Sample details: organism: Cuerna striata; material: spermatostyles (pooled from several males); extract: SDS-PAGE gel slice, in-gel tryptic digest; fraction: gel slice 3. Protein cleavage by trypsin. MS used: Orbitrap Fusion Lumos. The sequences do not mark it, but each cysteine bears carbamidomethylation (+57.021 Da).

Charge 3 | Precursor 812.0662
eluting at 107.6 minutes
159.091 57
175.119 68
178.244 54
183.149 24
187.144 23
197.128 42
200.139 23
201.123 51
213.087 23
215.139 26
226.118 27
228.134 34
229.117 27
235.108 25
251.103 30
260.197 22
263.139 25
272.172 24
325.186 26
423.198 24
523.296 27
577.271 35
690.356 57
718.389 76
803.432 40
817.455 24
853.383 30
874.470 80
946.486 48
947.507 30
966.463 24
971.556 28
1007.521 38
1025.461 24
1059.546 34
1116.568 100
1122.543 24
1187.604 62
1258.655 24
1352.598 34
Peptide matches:
1. EDGQFALIAACAAGGQGVGMLIER 0.90
Modifications: only the fixed ones | Error: -0.5 ppm | Matched intensity: 31% | Backbone bonds with an ion: 8 of 23 | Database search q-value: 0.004 | Protein: acetyl-CoA C-acyltransferase (g.33211, A0A1B6GNW6) | Observed mass: 2433.177 Da | Order not fixed by the main ion series: E1-C11, G15-Q16, G19-E23
Ions assigned: 1116.568 -> y11 | 874.470 -> y8 | 718.389 -> y6 | 175.119 -> y1 | 1187.604 -> y12 | 1059.546 -> y10 | 817.455 -> y7 | 1258.655 -> y13